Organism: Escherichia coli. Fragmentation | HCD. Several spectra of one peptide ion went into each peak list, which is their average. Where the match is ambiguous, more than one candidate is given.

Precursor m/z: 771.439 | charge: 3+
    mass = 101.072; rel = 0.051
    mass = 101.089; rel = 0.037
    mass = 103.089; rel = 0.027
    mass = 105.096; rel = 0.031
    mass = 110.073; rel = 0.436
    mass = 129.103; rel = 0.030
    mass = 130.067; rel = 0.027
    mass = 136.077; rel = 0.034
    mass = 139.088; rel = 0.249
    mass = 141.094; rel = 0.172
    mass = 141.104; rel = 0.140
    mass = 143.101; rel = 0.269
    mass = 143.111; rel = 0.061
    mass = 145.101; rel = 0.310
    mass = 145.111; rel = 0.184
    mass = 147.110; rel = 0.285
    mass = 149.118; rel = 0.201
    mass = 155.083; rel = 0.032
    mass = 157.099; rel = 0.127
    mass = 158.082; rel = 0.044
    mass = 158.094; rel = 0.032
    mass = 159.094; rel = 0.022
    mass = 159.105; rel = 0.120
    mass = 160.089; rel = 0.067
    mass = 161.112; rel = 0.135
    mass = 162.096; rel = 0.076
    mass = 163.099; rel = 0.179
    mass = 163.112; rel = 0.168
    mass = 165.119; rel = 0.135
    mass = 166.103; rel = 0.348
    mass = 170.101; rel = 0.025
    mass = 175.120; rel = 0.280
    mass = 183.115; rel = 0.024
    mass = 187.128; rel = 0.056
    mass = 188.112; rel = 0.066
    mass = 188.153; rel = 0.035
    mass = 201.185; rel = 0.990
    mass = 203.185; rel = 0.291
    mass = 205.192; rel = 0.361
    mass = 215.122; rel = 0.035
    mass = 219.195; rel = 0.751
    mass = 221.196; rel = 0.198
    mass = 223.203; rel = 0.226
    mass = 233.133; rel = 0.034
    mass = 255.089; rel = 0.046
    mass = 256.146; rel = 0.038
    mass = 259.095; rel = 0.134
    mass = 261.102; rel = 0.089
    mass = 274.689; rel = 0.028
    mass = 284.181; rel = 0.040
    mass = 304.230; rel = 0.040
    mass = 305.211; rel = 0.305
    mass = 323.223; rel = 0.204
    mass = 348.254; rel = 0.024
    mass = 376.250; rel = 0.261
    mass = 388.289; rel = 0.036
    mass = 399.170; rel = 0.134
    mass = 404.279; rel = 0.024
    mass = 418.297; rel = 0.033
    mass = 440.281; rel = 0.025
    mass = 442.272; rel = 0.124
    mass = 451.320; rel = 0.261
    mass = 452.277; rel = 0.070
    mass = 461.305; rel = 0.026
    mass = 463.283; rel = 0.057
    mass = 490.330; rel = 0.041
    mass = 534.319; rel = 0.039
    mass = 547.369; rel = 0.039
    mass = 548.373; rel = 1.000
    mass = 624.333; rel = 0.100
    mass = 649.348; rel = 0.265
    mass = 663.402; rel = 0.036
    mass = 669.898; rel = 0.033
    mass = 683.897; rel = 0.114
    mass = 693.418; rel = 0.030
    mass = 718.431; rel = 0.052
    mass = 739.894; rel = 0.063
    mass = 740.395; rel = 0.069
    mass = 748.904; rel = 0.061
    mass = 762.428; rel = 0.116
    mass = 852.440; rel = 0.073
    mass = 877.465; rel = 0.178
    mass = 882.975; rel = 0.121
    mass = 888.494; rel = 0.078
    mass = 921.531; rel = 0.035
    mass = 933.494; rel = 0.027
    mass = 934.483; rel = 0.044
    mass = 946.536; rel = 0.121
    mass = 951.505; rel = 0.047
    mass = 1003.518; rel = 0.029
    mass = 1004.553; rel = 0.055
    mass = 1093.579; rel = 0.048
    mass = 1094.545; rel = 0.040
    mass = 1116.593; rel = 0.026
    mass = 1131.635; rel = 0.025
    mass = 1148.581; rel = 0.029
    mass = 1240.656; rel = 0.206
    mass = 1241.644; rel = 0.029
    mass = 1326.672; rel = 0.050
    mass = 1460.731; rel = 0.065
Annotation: 159.094 [imm. W], 274.689 [y_2²⁺], 305.211 [intact tag], 348.254 [a_1], 376.250 [b_1], 399.170 [int. PWD], 451.320 [y_1], 463.283 [b_2], 534.319 [b_3], 548.373 [y_2], 649.348 [b_4], 663.402 [y_3], 683.897 [b_8²⁺], 718.431 [y_7²⁺], 762.428 [b_5], 877.465 [b_6], 882.975 [b_11²⁺], 934.483 [b_7], 946.536 [y_5]
Peptide call: (+304.21)-ASADIN(+0.98)GK(+304.21)PWDPK(+304.21) [secure]
Mods: an iTRAQ 8-plex tag on the N-terminus, deamidation on N6, an iTRAQ 8-plex tag on K8 and an iTRAQ 8-plex tag on K13
Bond coverage: 11 of 12
Organism: Escherichia coli
Order not shown by the fragments: P9-W10